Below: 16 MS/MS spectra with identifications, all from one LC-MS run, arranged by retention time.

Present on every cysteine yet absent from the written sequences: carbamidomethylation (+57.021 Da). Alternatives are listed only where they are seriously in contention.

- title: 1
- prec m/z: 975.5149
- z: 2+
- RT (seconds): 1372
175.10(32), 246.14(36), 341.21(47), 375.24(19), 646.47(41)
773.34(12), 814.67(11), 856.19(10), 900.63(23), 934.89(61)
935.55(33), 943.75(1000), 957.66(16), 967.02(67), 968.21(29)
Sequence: ALRPLPVAHKEM[+15.9949]SEEAR - probable, 90%
Identified fragments: b3 at 341.21, y2 at 246.14, y1 at 175.10, y3 at 375.24

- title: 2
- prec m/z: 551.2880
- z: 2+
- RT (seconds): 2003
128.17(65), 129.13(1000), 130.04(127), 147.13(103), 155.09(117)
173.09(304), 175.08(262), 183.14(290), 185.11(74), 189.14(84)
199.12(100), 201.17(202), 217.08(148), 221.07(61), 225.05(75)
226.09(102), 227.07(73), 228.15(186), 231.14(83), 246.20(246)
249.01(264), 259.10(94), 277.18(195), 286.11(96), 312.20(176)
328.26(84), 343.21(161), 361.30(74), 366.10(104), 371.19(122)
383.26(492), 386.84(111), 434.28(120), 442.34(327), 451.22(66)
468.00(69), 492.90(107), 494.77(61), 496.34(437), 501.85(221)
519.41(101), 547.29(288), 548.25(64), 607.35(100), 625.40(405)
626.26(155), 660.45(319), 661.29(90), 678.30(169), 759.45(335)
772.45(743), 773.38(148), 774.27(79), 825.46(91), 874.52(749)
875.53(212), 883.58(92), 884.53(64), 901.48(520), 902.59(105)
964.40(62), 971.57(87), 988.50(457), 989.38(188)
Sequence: LSEFELHAR - confident, 99%
Identified fragments: y6 at 772.45, y7 at 901.48, y3 at 383.26, y8 at 988.50, y4 at 496.34, y5 at 625.40, a2 at 173.09, b2-H2O at 183.14, y1 at 175.08, y2 at 246.20, b2 at 201.17, y8 iso1 at 989.38, y2-H2O at 228.15, b3-H2O at 312.20, y5 iso1 at 626.26, y6 iso1 at 773.38, y6^2 at 386.84, y7 iso1 at 902.59, y5-H2O at 607.35, y7^2 at 451.22, y8^2 at 494.77

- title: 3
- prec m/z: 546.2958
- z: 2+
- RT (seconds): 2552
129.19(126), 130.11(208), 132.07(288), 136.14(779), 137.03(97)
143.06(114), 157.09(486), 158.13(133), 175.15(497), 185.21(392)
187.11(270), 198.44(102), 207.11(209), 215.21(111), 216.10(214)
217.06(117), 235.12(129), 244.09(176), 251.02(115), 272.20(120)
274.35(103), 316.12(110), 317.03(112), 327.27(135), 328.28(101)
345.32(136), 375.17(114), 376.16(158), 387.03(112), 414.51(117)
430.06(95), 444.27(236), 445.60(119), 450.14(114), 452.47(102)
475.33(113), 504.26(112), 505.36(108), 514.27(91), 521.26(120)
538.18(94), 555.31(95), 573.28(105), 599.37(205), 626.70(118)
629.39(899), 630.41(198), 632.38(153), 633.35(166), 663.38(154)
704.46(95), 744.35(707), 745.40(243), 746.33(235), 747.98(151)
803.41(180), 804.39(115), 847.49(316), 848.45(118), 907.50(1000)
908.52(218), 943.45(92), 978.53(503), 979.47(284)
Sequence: IAYDGQGLVR - confident, 99%
Identified fragments: y8 at 907.50, y6 at 629.39, Y immonium at 136.14, y7 at 744.35, y9 at 978.53, y1 at 175.15, a2 or y1-H2O at 157.09, b2 at 185.21, y9 iso1 at 979.47, y7 iso1 at 745.40, y4 at 444.27, y8 iso1 at 908.52, y6 iso1 at 630.41, y2 at 274.35, y5-NH3 at 555.31

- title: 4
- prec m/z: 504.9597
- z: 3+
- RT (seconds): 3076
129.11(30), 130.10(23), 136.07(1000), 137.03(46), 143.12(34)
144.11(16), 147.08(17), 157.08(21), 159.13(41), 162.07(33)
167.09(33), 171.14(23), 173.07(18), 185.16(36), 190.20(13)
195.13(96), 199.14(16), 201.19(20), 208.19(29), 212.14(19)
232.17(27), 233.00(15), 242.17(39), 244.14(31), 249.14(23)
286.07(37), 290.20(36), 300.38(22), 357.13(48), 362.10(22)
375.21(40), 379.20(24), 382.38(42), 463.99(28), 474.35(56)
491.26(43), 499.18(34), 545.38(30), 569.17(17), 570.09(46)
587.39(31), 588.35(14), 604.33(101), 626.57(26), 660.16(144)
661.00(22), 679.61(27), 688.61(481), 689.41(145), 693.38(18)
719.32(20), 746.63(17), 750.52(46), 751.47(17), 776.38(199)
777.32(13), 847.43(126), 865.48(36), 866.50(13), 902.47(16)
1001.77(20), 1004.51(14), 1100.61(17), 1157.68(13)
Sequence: HGIALRDYLVVTR - confident, 99%
Identified fragments: Y immonium at 136.07, y12^2 at 688.61, y11^2 at 660.16, y7-H2O at 847.43, b2 at 195.13, b10^2 at 570.09, y6 at 750.52, b7^2 at 382.38, y3 at 375.21, y7 at 865.48, b3-H2O at 290.20, a2 at 167.09, y5 at 587.39, b8^2 at 463.99, b4 at 379.20, y6 iso1 at 751.47, y5 iso1 at 588.35, y7 iso1 at 866.50

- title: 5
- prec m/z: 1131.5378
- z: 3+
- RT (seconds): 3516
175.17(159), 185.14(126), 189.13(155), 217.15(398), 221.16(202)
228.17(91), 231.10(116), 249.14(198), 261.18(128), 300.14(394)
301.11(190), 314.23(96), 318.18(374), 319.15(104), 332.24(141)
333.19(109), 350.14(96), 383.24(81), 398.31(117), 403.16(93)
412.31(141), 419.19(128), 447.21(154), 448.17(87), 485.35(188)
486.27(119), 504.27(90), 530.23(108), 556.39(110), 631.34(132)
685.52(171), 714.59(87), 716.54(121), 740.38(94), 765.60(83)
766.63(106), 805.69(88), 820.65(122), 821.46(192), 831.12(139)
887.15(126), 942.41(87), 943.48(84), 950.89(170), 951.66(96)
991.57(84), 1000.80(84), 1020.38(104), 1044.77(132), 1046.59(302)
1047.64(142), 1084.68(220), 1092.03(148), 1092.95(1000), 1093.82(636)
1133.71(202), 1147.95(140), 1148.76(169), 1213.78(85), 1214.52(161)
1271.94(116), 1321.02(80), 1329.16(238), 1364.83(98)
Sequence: SETFTTADDNQPSVQIQVYQGEREIASHNK - probable, 90%
Identified fragments: b2 at 217.15, b3-H2O at 300.14, b3 at 318.18, y4 at 485.35, y16^2 at 950.89, a2 at 189.13, b4-H2O at 447.21, y19^2 at 1092.03, y2 at 261.18, y12^2 at 716.54, y3 at 398.31, y5 at 556.39

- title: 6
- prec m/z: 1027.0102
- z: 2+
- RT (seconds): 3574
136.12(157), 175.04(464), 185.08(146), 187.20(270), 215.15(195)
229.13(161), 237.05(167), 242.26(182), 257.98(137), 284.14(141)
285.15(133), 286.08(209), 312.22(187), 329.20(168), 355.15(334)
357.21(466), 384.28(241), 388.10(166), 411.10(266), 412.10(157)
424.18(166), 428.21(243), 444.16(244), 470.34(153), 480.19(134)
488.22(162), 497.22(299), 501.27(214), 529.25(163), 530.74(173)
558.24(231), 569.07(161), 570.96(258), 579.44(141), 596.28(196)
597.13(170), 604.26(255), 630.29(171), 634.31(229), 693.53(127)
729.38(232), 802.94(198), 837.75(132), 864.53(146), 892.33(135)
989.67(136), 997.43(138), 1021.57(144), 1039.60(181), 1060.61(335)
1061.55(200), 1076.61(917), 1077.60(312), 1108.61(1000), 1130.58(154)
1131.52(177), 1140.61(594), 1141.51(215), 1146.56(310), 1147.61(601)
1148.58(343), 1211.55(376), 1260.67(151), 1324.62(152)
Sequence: DVSAAGLDIAPNQAM[+15.9949]ASLHR - probable, 90%
Identified fragments: y10 at 1140.61, y1 at 175.04, y11 at 1211.55, b4-H2O at 355.15, a2 at 187.20, y10^2 at 570.96, b5 at 444.16, b8 at 729.38, y10 iso1 at 1141.51, b6 at 501.27, b7-H2O at 596.28, b2 at 215.15, y2 at 312.22, y12 at 1324.62, b3-H2O at 284.14

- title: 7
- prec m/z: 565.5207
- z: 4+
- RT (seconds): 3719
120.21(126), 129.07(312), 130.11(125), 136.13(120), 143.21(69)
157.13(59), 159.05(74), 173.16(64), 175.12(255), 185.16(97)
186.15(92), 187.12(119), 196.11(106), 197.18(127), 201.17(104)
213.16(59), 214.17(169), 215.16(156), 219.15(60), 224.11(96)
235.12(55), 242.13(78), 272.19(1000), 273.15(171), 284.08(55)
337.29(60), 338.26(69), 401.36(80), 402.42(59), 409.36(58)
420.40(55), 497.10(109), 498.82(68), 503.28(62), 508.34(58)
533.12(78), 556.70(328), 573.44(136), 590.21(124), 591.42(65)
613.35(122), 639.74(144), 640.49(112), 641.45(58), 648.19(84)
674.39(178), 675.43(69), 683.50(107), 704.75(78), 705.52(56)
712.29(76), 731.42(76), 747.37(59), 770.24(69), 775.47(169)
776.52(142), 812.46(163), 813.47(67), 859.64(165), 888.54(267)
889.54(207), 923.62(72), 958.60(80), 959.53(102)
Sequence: AAGRPDDEFAFVVHGTMADPR - probable, 90%
Identified fragments: y2 at 272.19, y1 at 175.12, b8 at 812.46, F immonium at 120.21, b7 at 683.50, b9 at 959.53, b2 at 143.21, b4-H2O at 338.26, b8 iso1 at 813.47, y7 at 747.37, y1-H2O at 157.13

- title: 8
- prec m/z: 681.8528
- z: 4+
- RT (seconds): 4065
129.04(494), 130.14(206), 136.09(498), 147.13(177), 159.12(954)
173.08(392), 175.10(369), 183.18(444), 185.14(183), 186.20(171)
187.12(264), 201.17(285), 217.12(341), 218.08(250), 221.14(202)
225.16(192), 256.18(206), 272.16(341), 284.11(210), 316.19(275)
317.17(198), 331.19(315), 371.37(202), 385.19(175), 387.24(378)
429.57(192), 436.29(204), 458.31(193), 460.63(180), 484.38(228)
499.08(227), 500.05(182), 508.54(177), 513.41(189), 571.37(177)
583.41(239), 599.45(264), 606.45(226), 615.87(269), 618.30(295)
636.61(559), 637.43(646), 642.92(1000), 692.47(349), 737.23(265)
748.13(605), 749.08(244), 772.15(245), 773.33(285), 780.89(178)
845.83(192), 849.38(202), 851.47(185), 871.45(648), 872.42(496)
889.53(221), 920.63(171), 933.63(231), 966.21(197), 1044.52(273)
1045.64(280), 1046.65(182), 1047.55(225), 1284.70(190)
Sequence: KAGHESLYSAWPLSGGYAEHVVLPR - confident, 99%
Identified fragments: y12^2 at 642.92, W immonium at 159.12, y14^2 at 748.13, Y immonium at 136.09, b3^2 at 129.04, b2-NH3 at 183.18, y1 at 175.10, y2 at 272.16, b10 at 1044.52, b11^2 at 615.87, y11^2 at 599.45, y5 at 583.41, y4 at 484.38, y14^3 at 499.08, y7 at 849.38, y12 at 1284.70, b22^3 at 780.89, y3 at 385.19, y8 at 920.63

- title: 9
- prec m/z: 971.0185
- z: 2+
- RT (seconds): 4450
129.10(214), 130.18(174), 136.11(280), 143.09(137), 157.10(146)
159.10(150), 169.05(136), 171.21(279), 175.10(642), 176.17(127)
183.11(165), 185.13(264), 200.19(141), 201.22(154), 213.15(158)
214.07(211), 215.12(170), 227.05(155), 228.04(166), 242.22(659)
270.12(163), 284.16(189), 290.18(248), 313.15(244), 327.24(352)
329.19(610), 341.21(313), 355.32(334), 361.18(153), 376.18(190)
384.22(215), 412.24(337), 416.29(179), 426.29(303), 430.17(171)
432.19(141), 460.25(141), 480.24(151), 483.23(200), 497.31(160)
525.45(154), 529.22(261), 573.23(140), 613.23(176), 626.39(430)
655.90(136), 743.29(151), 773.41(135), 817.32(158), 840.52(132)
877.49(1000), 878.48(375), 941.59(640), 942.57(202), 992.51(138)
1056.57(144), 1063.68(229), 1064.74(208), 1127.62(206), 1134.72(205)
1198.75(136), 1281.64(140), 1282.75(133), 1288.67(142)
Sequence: LGAIVAAM[+15.9949]AADPAM[+15.9949]PLAAVR - confident, 99%
Identified fragments: b3 at 242.22, y1 at 175.10, y9 at 941.59, y6 at 626.39, y3-H2O or a4 at 327.24, b4 at 355.32, a5 at 426.29, b2 at 171.21, y11 at 1127.62, y9 iso1 at 942.57, y4 at 416.29, a6 at 497.31, b6 at 525.45, y1-H2O at 157.10, y10 at 1056.57, a2 at 143.09, y12 at 1198.75, y7 at 773.41

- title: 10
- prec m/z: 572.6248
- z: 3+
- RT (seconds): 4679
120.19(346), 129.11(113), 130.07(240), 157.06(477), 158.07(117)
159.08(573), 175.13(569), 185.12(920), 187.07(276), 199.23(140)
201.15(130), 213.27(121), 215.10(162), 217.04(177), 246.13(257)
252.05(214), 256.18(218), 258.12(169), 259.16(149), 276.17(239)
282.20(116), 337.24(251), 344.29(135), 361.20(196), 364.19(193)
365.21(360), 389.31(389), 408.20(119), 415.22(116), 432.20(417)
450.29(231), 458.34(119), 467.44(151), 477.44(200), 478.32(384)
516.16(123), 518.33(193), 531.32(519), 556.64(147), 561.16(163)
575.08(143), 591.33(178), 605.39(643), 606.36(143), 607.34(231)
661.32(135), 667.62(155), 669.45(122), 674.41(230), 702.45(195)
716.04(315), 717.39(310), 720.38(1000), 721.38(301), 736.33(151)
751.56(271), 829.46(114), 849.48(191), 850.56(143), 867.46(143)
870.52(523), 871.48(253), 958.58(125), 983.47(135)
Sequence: IGGHLLEEFDSELTR - confident, 99%
Identified fragments: y6 or b7 at 720.38, y5 at 605.39, y1 at 175.13, y1-H2O at 157.06, y3 at 389.31, b5 at 478.32, b4 at 365.21, F immonium at 120.19, a4 at 337.24, y2 at 276.17, a5 at 450.29, b7-H2O or y6-H2O at 702.45, y4 at 518.33, b8 at 849.48, b10^2 at 556.64, y7 at 867.46, y5 iso1 at 606.36

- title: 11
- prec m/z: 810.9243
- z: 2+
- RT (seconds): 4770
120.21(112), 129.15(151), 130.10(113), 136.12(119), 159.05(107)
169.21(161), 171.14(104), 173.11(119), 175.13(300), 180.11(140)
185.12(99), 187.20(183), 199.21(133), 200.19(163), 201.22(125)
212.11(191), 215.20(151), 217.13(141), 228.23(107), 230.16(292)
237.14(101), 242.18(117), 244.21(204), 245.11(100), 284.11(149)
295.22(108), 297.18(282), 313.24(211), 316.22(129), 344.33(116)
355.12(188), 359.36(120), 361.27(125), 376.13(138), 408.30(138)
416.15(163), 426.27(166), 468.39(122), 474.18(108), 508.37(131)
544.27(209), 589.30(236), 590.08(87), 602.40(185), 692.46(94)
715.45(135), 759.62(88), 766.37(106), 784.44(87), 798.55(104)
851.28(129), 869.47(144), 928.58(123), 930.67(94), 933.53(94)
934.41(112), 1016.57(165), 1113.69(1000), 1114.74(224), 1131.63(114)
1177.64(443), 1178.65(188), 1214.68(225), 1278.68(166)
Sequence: AGTITPFAM[+15.9949]IQLADR - confident, 99%
Identified fragments: y10 at 1177.64, y1 at 175.13, b3 at 230.16, y10^2 at 589.30, b3-H2O at 212.11, y10 iso1 at 1178.65, y5 at 602.40, y11 at 1278.68, b5-H2O at 426.27, b2 at 129.15, y6 at 715.45, y3 at 361.27, F immonium at 120.21, y4 at 474.18, y8 at 933.53

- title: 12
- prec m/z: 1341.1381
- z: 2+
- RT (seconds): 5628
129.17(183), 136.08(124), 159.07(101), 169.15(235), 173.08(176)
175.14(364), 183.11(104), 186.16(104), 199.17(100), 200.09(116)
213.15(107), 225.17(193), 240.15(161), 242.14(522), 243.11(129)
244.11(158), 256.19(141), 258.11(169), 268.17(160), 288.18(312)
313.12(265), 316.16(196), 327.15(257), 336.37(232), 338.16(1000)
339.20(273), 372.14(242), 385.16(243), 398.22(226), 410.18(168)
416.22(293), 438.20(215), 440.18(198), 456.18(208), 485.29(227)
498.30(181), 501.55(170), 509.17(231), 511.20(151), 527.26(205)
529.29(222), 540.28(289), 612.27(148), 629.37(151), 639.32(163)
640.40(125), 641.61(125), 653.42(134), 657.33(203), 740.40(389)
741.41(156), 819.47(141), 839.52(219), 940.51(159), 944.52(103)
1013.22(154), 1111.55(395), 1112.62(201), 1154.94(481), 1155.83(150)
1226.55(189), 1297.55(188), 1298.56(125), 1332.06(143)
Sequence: LQAGDTAPAFSLPDADGNTVSLSDYR - confident, 99%
Identified fragments: y2 at 338.16, b2 at 242.14, y10 at 1111.55, y6 at 740.40, y1 at 175.14, y4 at 540.28, b3 at 313.12, b5 at 485.29, y7 at 839.52, b7 at 657.33, y10 iso1 at 1112.62, b2-NH3 at 225.17, y11 at 1226.55, y12 at 1297.55, b7-H2O at 639.32, y8 at 940.51, y6 iso1 at 741.41, y19^2 at 1013.22, a7 at 629.37, precursor-H2O^2 at 1332.06, y5 at 653.42, y12 iso1 at 1298.56, Y immonium at 136.08, a10 at 944.52

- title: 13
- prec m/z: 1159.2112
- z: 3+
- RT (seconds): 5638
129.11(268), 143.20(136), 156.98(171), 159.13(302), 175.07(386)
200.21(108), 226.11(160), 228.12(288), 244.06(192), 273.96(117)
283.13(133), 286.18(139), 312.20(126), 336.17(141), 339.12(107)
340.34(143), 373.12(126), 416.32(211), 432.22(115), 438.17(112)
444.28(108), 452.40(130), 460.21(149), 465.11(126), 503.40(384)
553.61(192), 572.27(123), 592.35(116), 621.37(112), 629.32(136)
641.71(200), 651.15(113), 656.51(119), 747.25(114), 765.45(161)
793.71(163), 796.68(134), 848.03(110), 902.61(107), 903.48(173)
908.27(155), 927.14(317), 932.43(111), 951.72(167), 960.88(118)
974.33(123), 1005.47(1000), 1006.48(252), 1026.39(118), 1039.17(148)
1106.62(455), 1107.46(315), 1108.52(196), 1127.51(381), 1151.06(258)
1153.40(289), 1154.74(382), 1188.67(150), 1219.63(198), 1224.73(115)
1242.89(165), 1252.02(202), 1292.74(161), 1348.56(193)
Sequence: AVGMGDADWAKPQIGVGSSWNEITPCNMSLQR - probable, 90%
Identified fragments: y8 at 1005.47, y9 at 1106.62, y1 at 175.07, y4 at 503.40, y9 iso1 at 1107.46, W immonium at 159.13, precursor-H2O^3 at 1153.40, b3 at 228.12, y8 iso1 at 1006.48, y3 or b5 at 416.32, y22^2 at 1252.02, y10 at 1219.63, y11 at 1348.56, b9 at 903.48, y7 at 908.27, y2-NH3 at 286.18, a2 at 143.20, b10 at 974.33, a3 at 200.21

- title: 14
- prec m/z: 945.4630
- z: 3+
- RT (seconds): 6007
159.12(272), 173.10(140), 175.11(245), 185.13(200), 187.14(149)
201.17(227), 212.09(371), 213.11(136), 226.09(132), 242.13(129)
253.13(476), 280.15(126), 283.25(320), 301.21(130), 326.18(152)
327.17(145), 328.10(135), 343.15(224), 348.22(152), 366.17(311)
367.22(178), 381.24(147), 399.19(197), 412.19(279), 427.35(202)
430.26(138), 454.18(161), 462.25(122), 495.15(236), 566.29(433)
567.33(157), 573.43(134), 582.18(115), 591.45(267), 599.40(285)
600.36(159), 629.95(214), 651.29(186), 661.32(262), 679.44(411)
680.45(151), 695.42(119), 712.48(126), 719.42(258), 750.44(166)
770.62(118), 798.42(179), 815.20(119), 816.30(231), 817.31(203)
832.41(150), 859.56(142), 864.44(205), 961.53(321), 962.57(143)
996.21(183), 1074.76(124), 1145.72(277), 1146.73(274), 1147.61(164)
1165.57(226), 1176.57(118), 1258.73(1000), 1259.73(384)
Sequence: DHIEAIANWDPNAEPSIEIQFTPAR - confident, 99%
Identified fragments: y11 at 1258.73, b2 at 253.13, b5 at 566.29, b6 at 679.44, y11 iso1 at 1259.73, y8 at 961.53, b3 at 366.17, W immonium at 159.12, y5 at 591.45, b6-H2O at 661.32, y6 at 719.42, y1 at 175.11, b4 at 495.15, b10 at 1165.57, y3 at 343.15, y11^2 at 629.95, b8 at 864.44, b7 at 750.44, b5 iso1 at 567.33, b3-H2O at 348.22, y3-NH3 at 326.18, b6 iso1 at 680.45, y7 at 832.41, y8 iso1 at 962.57, y9 at 1074.76

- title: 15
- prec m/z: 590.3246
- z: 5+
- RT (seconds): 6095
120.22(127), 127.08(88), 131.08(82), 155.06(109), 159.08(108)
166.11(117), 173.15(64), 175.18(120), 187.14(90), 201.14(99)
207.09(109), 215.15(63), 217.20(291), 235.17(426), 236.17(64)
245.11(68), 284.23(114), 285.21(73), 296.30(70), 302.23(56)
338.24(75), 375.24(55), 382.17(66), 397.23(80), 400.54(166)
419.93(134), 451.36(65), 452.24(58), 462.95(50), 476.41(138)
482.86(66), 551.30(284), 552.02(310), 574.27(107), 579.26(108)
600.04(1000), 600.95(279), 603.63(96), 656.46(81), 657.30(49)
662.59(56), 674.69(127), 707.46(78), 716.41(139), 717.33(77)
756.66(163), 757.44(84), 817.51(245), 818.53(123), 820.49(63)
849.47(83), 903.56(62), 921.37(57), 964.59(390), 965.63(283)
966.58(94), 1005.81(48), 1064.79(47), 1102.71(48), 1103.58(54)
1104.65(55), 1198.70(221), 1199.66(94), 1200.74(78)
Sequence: TGPFGGTIAHGLLTLSLLPHFTHQLYR - confident, 99%
Identified fragments: y9^2 at 600.04, y7 at 964.59, y8^2 at 551.30, y7 iso1 at 965.63, y6 at 817.51, y9 at 1198.70, y12^2 at 756.66, y5 at 716.41, F immonium at 120.22, y6 iso1 at 818.53, y1 at 175.18, b2 at 159.08, y4 at 579.26, y9 iso1 at 1199.66, y23^3 at 849.47, a2 at 131.08, y5 iso1 at 717.33, y2 at 338.24, y7^2 at 482.86, y3 at 451.36, b14^2 at 662.59, a4 at 375.24, y18-H2O^2 at 1064.79

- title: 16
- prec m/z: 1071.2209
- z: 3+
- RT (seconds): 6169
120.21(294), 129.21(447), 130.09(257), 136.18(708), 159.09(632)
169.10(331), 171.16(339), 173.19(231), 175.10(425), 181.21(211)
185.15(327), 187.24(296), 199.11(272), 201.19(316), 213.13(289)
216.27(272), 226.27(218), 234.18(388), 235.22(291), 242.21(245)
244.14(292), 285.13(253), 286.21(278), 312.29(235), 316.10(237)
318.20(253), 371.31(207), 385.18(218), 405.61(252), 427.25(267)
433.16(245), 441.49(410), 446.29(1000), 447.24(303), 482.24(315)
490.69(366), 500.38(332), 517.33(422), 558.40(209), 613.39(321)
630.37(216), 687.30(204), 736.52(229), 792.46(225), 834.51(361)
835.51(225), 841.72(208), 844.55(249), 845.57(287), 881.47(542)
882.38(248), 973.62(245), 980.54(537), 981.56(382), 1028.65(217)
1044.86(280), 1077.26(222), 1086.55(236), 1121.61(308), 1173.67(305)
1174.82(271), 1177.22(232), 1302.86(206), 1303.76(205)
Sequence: TLHAAGSTAAVFSDTVPDPTVESLSAGLELVR - probable, 90%
Identified fragments: b10 at 881.47, b11 at 980.54, y1 at 175.10, b10^2 at 441.49, b11 iso1 at 981.56, b11^2 at 490.69, y11 at 1173.67, a2 at 187.24, F immonium at 120.21, y10 at 1044.86, y11 iso1 at 1174.82, y8 at 844.55, b10 iso1 at 882.38, b9-H2O at 792.46

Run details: The sample was taken from Mycolicibacterium smegmatis. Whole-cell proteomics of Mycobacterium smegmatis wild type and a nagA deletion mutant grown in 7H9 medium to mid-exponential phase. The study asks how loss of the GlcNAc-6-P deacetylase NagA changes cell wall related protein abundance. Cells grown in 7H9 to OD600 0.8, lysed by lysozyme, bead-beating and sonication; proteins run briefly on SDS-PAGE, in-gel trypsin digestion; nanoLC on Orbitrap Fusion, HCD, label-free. Cleaved with trypsin. The instrument in this experiment was Orbitrap Fusion. Fragment masses are of low resolution, good to about 0.5 m/z.